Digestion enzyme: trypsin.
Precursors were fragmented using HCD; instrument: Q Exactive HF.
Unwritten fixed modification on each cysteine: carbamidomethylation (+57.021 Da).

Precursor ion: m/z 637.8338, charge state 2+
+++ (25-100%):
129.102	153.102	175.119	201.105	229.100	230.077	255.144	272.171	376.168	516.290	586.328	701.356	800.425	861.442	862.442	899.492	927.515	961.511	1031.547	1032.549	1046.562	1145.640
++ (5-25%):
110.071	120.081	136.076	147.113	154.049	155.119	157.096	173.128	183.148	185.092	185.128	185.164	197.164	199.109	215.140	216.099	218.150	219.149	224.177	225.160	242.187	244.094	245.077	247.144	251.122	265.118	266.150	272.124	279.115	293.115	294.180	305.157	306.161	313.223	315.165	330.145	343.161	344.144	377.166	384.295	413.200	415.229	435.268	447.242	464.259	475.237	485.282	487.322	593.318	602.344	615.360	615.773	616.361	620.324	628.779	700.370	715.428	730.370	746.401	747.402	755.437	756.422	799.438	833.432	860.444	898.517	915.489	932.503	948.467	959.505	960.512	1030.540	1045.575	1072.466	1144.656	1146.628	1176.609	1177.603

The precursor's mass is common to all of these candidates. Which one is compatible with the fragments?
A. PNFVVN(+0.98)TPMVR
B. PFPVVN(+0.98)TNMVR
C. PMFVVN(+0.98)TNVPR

C = PMFVVN(+0.98)TNVPR.

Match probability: 99%
Fragment matches: 229.100 = b2 | 1046.562 = y9 | 201.105 = a2 | 800.425 = y7 | 175.119 = y1 | 701.356 = y6 | 586.328 = y5 | 376.168 = b3 | 899.492 = y8 | 272.171 = y2 | 255.144 = y2-NH3 | 1177.603 = y10 | 120.081 = F immonium | 475.237 = b4 | 447.242 = a4 | 315.165 = int TNV | 485.282 = y4